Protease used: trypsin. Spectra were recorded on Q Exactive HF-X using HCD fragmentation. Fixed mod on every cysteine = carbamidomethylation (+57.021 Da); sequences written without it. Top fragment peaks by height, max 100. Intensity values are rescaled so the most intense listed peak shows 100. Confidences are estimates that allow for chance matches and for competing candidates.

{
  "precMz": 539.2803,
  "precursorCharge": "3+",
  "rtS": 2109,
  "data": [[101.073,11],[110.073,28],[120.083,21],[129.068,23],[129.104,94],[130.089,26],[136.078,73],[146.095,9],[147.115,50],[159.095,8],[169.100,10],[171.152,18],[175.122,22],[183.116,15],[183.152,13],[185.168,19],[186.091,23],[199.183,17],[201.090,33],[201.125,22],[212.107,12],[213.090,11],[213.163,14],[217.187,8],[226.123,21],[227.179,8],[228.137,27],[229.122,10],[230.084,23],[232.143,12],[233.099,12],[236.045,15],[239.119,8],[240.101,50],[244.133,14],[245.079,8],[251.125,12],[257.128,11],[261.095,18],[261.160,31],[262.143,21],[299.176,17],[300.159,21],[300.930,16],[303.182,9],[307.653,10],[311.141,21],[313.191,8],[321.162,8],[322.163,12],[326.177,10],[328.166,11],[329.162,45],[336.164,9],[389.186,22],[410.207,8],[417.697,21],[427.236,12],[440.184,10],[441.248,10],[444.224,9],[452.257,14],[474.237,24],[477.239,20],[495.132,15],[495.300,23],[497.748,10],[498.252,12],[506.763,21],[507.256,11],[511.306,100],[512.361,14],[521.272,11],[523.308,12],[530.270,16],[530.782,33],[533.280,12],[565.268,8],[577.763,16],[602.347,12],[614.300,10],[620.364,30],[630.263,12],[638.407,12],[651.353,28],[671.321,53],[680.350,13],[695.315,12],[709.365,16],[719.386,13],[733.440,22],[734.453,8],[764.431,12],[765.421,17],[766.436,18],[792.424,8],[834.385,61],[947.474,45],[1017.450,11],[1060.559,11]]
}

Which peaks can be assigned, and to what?
a_1 at 101.073; immonium H at 110.073; y_1-H2O at 129.104; y_1-NH3 at 130.089; immonium Y at 136.078; y_1 at 147.115; y_4^2 at 239.119; b_2-NH3 at 240.101; b_2 at 257.128; AEV internal at 300.159; y_5^2 at 307.653; b_3-NH3 at 311.141; b_3 at 328.166; y_6^2 at 336.164; y_7^2 at 417.697; b_4-NH3 at 440.184; y_8^2 at 474.237; y_4 at 477.239; y_9^2 at 530.782; precursor-H2O^3 at 533.280; y_5 at 614.300; b_6-H2O at 651.353; y_6 at 671.321; b_7-NH3 at 765.421; y_7 at 834.385; y_8 at 947.474; y_9 at 1060.559

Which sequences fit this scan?
QQAEVILYGHNSEK
P(correct): 99%

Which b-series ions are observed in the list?
b2 and b3.

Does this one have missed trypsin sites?
None present.